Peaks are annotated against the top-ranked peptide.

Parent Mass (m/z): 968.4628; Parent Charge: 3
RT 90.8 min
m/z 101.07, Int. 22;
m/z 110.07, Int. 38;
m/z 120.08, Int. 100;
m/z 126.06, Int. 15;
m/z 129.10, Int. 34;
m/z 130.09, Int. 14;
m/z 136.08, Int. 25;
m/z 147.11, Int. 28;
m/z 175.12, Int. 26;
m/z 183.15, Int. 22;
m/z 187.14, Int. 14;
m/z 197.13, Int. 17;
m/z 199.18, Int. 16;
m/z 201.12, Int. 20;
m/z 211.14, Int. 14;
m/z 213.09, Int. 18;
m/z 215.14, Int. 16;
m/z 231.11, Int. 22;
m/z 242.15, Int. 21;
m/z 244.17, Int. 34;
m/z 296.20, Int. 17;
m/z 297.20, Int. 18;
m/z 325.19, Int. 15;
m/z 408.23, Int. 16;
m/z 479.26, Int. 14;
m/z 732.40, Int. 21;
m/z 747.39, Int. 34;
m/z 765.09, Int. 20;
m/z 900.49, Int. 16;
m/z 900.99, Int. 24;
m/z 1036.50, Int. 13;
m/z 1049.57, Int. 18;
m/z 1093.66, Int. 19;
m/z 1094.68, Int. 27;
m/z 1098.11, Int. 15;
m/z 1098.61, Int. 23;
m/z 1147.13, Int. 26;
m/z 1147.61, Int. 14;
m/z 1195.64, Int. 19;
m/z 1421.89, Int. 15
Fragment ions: 147.11 y1 | 408.23 y3 | 479.26 y4 | 1195.64 y11 | 242.15 b3 | 129.10 y1-H2O | 130.09 y1-NH3 | 325.19 b4-H2O | 101.07 a2 | 110.07 Imm-H | 120.08 Imm-F
First choice: AGLTM(ox)NDIDAFEFHEAFSGQILANFK at M+1
Probability: 0.50
Lower-ranked matches: AGLTM(ox)N(deam)DIDAFEFHEAFSGQILANFK [0.05]
Measured neutral mass: 2902.367 Da (M+1 peak)

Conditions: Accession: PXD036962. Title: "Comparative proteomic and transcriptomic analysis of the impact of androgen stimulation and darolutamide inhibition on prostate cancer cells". The sample was taken from Homo sapiens. Recorded for this sample: strain: VCaP; material: prostate cancer cell line. Cleavage enzyme: trypsin. Spectra were recorded on Q Exactive Plus using HCD fragmentation.